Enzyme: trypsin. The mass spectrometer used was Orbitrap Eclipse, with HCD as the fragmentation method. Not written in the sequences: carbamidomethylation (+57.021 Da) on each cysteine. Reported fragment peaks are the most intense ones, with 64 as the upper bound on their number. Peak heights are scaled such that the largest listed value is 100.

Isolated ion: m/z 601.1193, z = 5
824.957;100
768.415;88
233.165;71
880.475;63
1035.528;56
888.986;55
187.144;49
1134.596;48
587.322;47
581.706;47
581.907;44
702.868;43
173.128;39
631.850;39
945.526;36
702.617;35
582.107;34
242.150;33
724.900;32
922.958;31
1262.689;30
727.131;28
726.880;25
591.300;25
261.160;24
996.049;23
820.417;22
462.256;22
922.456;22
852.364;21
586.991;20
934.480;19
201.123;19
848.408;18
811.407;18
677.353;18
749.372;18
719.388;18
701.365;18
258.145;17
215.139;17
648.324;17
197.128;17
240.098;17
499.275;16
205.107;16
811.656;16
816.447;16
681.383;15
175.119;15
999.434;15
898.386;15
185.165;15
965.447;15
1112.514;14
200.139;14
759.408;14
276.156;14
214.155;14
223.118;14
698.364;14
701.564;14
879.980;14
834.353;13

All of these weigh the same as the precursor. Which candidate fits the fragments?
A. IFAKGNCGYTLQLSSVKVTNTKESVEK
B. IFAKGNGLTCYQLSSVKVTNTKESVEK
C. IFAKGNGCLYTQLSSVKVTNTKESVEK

Option A, IFAKGNCGYTLQLSSVKVTNTKESVEK.

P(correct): 0.99
Assigned peaks:
y15²⁺	824.957
y14²⁺	768.415
a2	233.165
y16-NH3²⁺	880.475
y9	1035.528
y16²⁺	888.986
internal TL-CO	187.144
y10	1134.596
internal LS-CO	173.128
y11²⁺	631.850
y17²⁺	945.526
internal LQ	242.150
y13²⁺	724.900
y11	1262.689
y5	591.300
b2	261.160
y18²⁺	996.049
y4	462.256
y8	934.480
internal LS	201.123
b8	848.408
y6	719.388
y2-H2O	258.145
internal TL	215.139
internal TL-H2O	197.128
y15-NH3²⁺	816.447
y12²⁺	681.383
b10	1112.514
internal AK	200.139
y14-H2O²⁺	759.408
y2	276.156
internal LQ-CO	214.155
y4-NH3²⁺	223.118
y16-H2O²⁺	879.980